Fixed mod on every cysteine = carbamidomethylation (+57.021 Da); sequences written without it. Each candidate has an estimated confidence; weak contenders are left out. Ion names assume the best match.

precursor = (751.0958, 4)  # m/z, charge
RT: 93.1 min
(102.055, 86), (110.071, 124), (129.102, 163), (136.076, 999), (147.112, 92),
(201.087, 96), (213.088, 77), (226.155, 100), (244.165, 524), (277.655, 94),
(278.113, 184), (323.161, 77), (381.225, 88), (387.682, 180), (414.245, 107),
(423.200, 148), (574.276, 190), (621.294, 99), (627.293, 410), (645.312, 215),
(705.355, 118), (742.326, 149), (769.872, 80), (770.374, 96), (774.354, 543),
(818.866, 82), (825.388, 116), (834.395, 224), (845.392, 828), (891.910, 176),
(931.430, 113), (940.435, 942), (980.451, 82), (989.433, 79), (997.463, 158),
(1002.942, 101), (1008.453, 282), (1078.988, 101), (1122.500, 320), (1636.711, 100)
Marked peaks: {"y(1) +K": 147.112, "y(2) +P": 244.165, "y(3) +H": 381.225, "y(12)^2": 705.355, "y(13)^2 +E": 769.872, "y(14)^2 +E": 834.395, "y(15)^2 +D": 891.910, "y(16)^2 +P": 940.435, "y(16)^3": 627.293, "y(17)^2 +N": 997.463, "y(18)^2 +Y": 1078.988, "b(4)": 414.245, "b(5) +C": 574.276, "b(6) +A": 645.312, "b(6)^2": 323.161, "b(7) +E": 774.354, "b(7)^2": 387.682, "b(8) +A": 845.392, "b(8)^2": 423.200, "b(9) +Y": 1008.453, "b(10) +N": 1122.500, "y(1)-H2O": 129.102, "y(2)-H2O": 226.155, "y(14)-H2O^2": 825.388, "y(16)-H2O^2": 931.430, "AE internal": 201.087, "PD internal": 213.088, "YN internal": 278.113, "imm. E": 102.055, "imm. H": 110.071, "imm. Y": 136.076, "y(13)^2 13C": 770.374}
Peptide call: RASVCAEAYNPDEEEDDAESRIIHPK (very strong, 99%)
Modifications: only the fixed ones
Molecular formula: C124H193N37O48S
Mass error: +0.7 ppm
Explained intensity: 91%
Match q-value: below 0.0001
Protein match: cAMP-dependent protein kinase type II-beta regulatory subunit (PRKAR2B, P31323)
Taxon: Homo sapiens
Precursor neutral mass: 3000.354 Da

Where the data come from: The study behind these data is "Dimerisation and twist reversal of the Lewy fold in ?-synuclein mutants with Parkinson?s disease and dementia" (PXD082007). Biological source: Homo sapiens. Recorded for this sample: material: brain; extract: sarkosyl-insoluble fraction; clinical group: Parkinson's disease; method: label-free LC-MS/MS, Q Exactive Plus. The peptides result from digestion with trypsin. Dissociation method: HCD.